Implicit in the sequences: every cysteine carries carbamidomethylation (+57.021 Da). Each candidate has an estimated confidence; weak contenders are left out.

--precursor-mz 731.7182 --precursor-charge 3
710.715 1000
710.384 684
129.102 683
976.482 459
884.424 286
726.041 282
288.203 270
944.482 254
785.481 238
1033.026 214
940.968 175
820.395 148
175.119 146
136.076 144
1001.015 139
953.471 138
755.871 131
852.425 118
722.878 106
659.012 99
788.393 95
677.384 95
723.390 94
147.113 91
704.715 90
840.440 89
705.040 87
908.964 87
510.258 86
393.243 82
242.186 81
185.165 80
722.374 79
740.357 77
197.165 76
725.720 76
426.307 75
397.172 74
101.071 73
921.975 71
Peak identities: 101.071 immonium Q, 175.119 y1, 242.186 b2, 288.203 y2, 426.307 b4, 710.384 precursor-CH4SO+++, 710.715 precursor-CH4SO+++ isotope, 725.720 precursor-H2O+++, 726.041 precursor-NH3+++, 755.871 y12++, 788.393 y13-CH4SO++, 820.395 y13++, 852.425 y14-CH4SO++, 884.424 y14++, 908.964 y15-CH4SO++, 940.968 y15++, 944.482 b16-H2O++, 953.471 b16++, 976.482 y16++, 1001.015 b17-H2O++, 1033.026 y17++
First choice: KLALQEFSELNERM[+15.9949]AELR (prob. 0.90)
Modifications: oxidation on M14; Calculated monoisotopic mass: 2192.1260 Da; Precursor error: +3.1 ppm; Explained intensity: 67%; Protein: Serine/threonine-protein kinase MRCK beta (CDC42BPB, Q9Y5S2); Measured neutral mass: 2192.133 Da

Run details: The sample derives from Homo sapiens. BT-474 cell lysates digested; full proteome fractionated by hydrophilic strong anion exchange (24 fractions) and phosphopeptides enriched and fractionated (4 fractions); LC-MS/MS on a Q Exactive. Recorded for this sample: material: cultured breast cancer cells. Digestion: trypsin. Ion dissociation was performed by HCD.